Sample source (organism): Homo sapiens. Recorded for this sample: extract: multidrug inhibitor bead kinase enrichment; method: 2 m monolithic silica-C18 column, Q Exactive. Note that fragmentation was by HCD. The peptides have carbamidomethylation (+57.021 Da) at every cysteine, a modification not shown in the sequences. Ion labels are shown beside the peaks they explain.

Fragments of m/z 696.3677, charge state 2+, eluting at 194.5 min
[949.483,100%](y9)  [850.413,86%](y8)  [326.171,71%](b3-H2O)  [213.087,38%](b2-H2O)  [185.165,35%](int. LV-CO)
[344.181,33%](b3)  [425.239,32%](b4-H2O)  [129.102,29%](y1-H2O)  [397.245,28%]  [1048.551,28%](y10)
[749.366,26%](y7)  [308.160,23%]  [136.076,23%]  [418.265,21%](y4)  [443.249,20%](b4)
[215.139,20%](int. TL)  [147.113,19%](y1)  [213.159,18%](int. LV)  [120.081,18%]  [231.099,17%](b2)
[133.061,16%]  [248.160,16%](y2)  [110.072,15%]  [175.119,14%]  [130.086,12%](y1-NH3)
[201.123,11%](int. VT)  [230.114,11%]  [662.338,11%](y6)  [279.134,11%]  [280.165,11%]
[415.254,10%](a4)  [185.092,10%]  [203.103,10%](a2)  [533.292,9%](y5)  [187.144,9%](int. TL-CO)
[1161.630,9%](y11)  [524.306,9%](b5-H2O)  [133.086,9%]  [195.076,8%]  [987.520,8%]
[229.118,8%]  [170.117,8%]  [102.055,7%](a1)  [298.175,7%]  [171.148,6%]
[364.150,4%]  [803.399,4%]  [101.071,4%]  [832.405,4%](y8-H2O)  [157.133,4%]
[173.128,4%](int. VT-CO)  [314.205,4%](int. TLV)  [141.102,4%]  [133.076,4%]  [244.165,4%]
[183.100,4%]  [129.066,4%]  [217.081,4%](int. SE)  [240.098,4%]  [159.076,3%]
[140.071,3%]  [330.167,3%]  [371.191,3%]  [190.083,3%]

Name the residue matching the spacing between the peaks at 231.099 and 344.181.
Gap: 113.082 | Match: leucine or isoleucine (L/I) | Residue mass: 113.084

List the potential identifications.
1) ETLVVTSEDGITK: near certain, 99%

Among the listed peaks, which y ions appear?
y1, y2, y4, y5, y6, y7, y8, y9, y10 and y11.

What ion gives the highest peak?
It is y9 at m/z 949.483: the last 9 residues (VTSEDGITK), charge 1+.

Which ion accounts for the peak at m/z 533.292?
m/z 533.292 represents y5, namely the last 5 residues (DGITK), charge 1+.

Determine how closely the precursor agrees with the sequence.
With a calculated m/z of 696.3668, the error comes to +1.2 ppm.